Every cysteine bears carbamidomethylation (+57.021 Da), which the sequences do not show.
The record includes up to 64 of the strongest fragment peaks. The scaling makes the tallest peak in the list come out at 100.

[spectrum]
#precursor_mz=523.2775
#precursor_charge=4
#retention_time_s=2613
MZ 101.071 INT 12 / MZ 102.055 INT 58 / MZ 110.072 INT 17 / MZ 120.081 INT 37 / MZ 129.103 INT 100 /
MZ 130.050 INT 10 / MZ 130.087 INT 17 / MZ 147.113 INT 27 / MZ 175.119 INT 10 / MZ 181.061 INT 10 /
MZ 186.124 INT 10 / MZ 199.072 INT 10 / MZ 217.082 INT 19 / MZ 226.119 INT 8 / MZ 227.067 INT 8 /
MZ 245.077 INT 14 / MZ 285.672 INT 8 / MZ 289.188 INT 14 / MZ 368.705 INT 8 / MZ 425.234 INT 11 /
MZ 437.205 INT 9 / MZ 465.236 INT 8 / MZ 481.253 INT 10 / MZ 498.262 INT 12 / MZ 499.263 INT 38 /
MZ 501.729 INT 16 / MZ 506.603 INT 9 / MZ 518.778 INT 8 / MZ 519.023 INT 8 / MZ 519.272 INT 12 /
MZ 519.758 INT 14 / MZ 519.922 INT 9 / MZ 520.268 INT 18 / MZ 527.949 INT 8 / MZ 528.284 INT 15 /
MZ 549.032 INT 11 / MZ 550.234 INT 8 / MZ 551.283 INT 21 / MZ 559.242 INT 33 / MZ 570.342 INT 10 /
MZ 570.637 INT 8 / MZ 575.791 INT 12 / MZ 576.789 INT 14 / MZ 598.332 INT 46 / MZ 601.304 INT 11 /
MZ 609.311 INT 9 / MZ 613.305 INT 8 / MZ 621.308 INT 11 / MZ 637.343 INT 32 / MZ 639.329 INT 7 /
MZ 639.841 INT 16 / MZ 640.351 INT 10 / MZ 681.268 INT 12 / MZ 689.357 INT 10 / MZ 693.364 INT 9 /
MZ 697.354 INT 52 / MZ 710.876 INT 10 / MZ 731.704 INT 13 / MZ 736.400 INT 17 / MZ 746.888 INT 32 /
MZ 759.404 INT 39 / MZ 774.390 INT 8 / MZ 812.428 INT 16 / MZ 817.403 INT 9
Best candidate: GRPSTVVDKDEGLGKFDAAK 99%
Calculated mass: 2089.0804 Da; Intensity explained: 60%; Backbone bonds with an ion: 11 of 19; Order not fixed by the main ion series: G1-T5, E11-G12, G14-K15, F16-D17
Peak labels: 147.113: y1 +K, 289.188: y3 +AA, 551.283: y5 +FD, 736.400: y7 +GK, 368.705: y7++, 575.791: y11++, 639.841: y12++ +K, 697.354: y13++ +D, 465.236: y13+++, 746.888: y14++ +V, 498.262: y14+++, 499.263: b5, 598.332: b6 +V, 812.428: b8 +VD, 528.284: b10++ +KD, 621.308: b12++ +EG, 601.304: b17+++, 129.103: y1-H2O, 130.087: y1-NH3, 481.253: b5-H2O, 519.272: b10-H2O++, 518.778: precursor-H2O++++, 519.023: precursor-NH3++++, 186.124: int. GK, 217.082: int. DE-CO, 227.067: int. DE-H2O, 245.077: int. DE, 102.055: Imm-E, 120.081: Imm-F

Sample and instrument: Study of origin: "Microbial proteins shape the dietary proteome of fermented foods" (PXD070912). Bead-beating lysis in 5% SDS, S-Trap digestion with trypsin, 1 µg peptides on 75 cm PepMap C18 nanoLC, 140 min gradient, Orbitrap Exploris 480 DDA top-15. Experimental condition: material: tempeh; extract: SDS lysate, S-Trap tryptic peptides. For digestion, trypsin was used. How were the spectra acquired? On Orbitrap Exploris 480, using HCD.